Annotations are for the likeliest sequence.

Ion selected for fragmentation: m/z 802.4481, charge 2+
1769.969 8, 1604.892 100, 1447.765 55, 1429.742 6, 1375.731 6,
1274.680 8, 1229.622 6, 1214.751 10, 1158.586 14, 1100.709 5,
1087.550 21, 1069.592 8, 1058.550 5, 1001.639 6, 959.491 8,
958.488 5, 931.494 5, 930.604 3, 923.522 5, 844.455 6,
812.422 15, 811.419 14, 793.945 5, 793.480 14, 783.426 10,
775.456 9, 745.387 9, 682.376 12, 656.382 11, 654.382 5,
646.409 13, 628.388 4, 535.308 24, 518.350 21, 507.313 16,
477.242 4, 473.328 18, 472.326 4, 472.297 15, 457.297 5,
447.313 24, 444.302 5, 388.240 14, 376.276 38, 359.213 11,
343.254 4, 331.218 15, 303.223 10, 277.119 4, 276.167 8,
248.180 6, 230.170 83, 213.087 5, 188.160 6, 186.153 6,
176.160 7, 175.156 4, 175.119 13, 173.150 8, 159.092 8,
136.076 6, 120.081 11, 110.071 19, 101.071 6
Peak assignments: 376.28 (y1 +K(+229.16)), 447.31 (y2 +A), 518.35 (y3 +A), 646.41 (y4 +Q), 793.48 (y5 +F), 1069.59 (y7 +FE), 331.22 (b1 +(+229.16)-T), 388.24 (b2 +G), 535.31 (b3 +F), 682.38 (b4 +F), 811.42 (b5 +E), 958.49 (b6 +F), 303.22 (a1), 507.31 (a3), 654.38 (a4), 783.43 (a5), 101.07 (imm Q), 120.08 (imm F), 230.17 (tag ion)
What it could be:
  (+229.16)-TGFFEFQAAK(+229.16) [almost certain]
Mods: a TMT 6/10/11-plex tag on the N-terminus and a TMT 6/10/11-plex tag on K10 | Error: +0.3 ppm | Share of listed intensity explained: 41% | Bonds covered: 9 of 9 | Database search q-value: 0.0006 | Neutral mass: 1602.882 Da

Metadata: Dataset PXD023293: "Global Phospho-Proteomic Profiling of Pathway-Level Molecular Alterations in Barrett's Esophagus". Species: Homo sapiens. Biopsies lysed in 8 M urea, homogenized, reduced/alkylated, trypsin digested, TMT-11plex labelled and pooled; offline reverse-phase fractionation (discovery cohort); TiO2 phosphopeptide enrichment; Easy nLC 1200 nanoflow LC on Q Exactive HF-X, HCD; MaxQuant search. Recorded for this sample: material: esophageal biopsy; multiplexed: Barrett's esophagus, paired adjacent normal and non-Barrett's control biopsies. Proteins were proteolysed with trypsin. The mass spectrometer used for acquisition was Q Exactive HF-X. Processing: isotope clusters collapsed and converted to charge 1; other peaks left as measured.